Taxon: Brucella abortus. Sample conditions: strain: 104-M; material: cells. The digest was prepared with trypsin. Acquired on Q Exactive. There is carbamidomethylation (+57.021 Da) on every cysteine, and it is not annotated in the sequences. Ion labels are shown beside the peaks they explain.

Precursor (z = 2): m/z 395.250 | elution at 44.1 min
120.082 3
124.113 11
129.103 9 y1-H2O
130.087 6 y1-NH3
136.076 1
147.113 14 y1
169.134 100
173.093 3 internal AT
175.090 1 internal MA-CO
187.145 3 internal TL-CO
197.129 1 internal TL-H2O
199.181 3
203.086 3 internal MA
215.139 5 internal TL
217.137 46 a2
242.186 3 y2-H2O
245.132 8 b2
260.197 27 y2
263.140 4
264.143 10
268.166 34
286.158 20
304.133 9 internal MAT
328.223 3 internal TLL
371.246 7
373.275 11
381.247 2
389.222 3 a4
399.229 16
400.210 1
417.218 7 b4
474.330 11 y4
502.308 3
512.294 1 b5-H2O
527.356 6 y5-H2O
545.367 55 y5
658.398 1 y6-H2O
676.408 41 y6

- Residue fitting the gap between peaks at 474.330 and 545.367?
  Observed 71.037, residue mass 71.037, matched to alanine (A).

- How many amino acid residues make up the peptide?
  It has 7 residues.

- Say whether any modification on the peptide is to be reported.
  No, nothing to report.

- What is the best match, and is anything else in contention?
  LMATLLK
Confidence: 99%
Competing matches: nothing close

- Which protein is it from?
  Succinylglutamate desuccinylase/Aspartoacylase catalytic domain-containing protein (BruAb1_0312, Q57F72), residues 130 to 136.

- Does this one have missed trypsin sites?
  None were missed.

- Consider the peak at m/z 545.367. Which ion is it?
  That peak, m/z 545.367, is y5: the last 5 residues (ATLLK), charge 1+.

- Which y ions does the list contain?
  y1, y2, y4, y5 and y6.